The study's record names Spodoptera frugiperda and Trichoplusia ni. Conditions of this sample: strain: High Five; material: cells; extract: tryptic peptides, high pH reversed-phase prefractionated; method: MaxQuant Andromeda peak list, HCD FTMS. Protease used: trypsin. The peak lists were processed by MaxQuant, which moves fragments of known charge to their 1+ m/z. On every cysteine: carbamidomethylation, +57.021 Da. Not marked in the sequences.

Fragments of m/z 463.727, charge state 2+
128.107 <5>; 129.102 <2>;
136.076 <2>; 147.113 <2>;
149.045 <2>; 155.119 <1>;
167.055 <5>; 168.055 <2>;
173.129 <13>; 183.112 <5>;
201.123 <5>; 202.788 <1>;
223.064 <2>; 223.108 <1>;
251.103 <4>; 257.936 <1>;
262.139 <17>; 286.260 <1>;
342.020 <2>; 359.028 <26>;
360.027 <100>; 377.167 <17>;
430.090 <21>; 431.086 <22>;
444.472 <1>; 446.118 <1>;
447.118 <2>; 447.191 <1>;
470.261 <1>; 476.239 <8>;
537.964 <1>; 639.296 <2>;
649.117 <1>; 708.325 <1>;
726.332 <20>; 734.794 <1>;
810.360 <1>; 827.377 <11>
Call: VTSYVN[Deamidated]DK (99%)
Modifications: deamidation on N6
Molecular formula: C40H63N9O16
Matched intensity: 33%
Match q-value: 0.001
Source protein: DNA replication licensing factor MCM3 (LOC113493407, A0A7E5VFW3)
Location: 761-768
Species: Trichoplusia ni
Precursor neutral mass: 925.439 Da
Peak labels:
m/z 726.332: y6
m/z 262.139: y2
m/z 377.167: y3
m/z 173.129: a2
m/z 827.377: y7
m/z 476.239: y4
m/z 183.112: b2-H2O
m/z 201.123: b2
m/z 639.296: y5
m/z 129.102: y1-H2O
m/z 147.113: y1
m/z 136.076: Y immonium
m/z 708.325: y6-H2O
m/z 810.360: y7-NH3